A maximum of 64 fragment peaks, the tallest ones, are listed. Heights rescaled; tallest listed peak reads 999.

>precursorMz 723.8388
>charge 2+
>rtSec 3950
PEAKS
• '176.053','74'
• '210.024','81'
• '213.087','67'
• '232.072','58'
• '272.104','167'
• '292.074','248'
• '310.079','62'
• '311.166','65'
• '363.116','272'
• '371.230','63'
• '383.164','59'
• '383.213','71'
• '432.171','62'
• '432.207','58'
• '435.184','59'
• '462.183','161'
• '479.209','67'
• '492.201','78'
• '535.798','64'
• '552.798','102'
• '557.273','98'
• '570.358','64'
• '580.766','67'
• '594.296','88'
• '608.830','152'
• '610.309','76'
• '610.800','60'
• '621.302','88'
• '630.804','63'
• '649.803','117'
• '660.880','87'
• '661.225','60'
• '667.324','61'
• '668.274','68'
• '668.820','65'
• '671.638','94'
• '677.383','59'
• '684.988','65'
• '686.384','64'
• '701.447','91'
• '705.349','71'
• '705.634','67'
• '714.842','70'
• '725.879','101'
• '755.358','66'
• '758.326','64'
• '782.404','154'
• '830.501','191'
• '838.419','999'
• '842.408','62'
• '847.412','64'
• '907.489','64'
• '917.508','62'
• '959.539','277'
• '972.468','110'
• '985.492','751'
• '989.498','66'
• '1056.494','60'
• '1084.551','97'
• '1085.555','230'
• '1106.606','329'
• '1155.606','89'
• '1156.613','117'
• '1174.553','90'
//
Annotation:
838.419,y7
985.492,y8 +F
1084.551,y9 +V
1155.606,y10 +A
292.074,b2 +MC(cam)
363.116,b3 +A
462.183,b4 +V
649.803,y11-NH3²⁺
714.842,parent-H2O²⁺
1156.613,y10 M+1
Proposed peptide: MC(cam)AVFGGIYC(cam)LR
Match confidence: fairly high, 90%
Elemental formula: C63H99N17O16S3 | Error: +0.9 ppm | Backbone bonds with an ion: 4 of 11 | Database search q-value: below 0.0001 | Neutral mass: 1445.663 Da | Order not fixed by the main ion series: M1-C2, G6-R12

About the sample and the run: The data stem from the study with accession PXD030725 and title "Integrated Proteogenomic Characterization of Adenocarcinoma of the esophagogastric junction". Source organism: Homo sapiens. Peptides were generated by digestion with trypsin. MS used: autoflex.